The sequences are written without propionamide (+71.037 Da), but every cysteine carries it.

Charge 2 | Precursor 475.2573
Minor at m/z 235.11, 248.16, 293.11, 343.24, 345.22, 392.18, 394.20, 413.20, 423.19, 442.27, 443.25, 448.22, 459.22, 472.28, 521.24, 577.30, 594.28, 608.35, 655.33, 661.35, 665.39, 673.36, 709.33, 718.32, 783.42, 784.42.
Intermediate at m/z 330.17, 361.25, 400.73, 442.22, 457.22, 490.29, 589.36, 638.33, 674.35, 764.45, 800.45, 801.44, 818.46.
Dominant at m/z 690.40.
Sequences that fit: {"MQTVEITK": "99%"}
Error: +5.3 ppm; Bond coverage: 6 of 7
What each peak is: 248.16 (y2) | 330.17 (internal TVE) | 343.24 (y3-H2O) | 361.25 (y3) | 400.73 (y7-H2O++) | 443.25 (internal TVEI) | 472.28 (y4-H2O) | 490.29 (y4) | 589.36 (y5) | 690.40 (y6) | 800.45 (y7-H2O) | 801.44 (y7-NH3) | 818.46 (y7)

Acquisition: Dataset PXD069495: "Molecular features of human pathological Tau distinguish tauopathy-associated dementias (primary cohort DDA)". Origin (species): Homo sapiens. Recorded for this sample: material: cerebral cortex; clinical group: chronic traumatic encephalopathy; extract: sarkosyl-insoluble fraction. Cleavage enzyme: trypsin. Note that the instrument was timsTOF Pro.